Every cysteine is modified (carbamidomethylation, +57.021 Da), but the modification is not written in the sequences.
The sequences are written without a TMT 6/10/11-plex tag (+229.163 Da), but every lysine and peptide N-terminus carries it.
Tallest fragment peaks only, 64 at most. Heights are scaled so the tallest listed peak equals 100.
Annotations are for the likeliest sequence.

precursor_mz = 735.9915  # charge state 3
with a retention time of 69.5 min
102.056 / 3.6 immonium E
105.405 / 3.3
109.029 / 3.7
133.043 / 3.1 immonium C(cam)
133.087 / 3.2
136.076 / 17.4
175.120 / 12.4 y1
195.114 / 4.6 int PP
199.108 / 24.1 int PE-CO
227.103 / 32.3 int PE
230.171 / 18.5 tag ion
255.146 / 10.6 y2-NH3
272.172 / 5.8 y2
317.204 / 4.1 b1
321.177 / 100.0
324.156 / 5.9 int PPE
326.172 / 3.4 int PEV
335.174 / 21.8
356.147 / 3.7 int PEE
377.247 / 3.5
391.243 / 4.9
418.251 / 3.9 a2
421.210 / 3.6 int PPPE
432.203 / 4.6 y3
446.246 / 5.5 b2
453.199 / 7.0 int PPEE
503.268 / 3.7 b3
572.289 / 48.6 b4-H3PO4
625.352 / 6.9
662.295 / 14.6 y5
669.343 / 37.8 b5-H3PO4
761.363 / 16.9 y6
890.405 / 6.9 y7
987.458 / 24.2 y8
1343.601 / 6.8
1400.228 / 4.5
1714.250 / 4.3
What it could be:
1. SEGS[Phospho]PPPEEPEVTECPR (firm, 99%)
Elemental formula: C86[13C]4H142N22[15N]O37PS
Calculated mass: 2204.9500 Da
Mass error: +1.2 ppm
Matched intensity: 63%
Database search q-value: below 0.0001
Taxon: Mus musculus
Neutral mass: 2204.953 Da
Order not shown by the fragments: S4-E9, T13-E14

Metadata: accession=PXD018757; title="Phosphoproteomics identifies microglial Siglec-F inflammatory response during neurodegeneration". Organism(s): Mus musculus. The sample: method: TMT labelled, phosphopeptide enrichment, LC-MS/MS. Enzyme: trypsin. Spectra were acquired by HCD fragmentation.